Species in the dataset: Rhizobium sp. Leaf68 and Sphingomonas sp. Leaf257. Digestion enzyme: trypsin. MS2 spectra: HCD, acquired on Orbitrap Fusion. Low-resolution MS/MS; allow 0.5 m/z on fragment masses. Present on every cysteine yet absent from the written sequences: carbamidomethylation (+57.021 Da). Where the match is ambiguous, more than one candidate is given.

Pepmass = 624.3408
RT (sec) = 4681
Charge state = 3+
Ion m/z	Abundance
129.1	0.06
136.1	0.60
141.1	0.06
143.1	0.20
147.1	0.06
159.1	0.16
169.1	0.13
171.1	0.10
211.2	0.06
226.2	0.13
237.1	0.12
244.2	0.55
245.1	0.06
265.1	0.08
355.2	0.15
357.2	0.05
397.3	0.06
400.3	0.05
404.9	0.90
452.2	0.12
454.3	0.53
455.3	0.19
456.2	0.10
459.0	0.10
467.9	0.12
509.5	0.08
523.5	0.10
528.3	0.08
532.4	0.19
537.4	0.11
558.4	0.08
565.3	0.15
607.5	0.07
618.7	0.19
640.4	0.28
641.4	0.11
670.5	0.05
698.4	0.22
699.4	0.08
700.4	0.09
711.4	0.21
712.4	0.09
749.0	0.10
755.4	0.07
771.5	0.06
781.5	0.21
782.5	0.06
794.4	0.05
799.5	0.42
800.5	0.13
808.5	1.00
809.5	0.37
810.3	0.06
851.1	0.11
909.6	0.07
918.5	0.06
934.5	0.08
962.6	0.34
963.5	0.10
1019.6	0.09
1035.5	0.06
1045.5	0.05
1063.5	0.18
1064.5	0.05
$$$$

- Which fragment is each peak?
  y1 = 147.1, y2 = 244.2, y3 = 357.2, y4 = 454.3, y5 = 640.4, y6 = 711.4, y7 = 808.5, y7²⁺ = 404.9, y8 = 909.6, y14²⁺ = 851.1, b2 = 171.1, b6 = 698.4, b7 = 799.5, b7²⁺ = 400.3, b8 = 962.6, b9 = 1063.5, b9²⁺ = 532.4, y1-H2O = 129.1, y2-H2O = 226.2, b7-H2O = 781.5, b9-H2O = 1045.5, b9-H2O²⁺ = 523.5, b11-H2O²⁺ = 607.5, b12-H2O²⁺ = 700.4, b13-H2O²⁺ = 749.0, a2 = 143.1, prec-H2O³⁺ = 618.7, imm(Y) = 136.1, imm(W) = 159.1, y5+i = 641.4, y6+i = 712.4, b7+i = 800.5, y7+i = 809.5, b8+i = 963.5, b9+i = 1064.5

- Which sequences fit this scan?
  1) AVERLETYTPAWPLPK: 99%

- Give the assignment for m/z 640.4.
  What appears at m/z 640.4 is y5, namely the last 5 residues (WPLPK), charge 1+.

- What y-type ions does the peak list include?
  y1, y2, y3, y4, y5, y6, y7, y8 and y14.

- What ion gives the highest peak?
  m/z: 808.5 | Ion: y7 | Description: the last 7 residues (PAWPLPK), charge 1+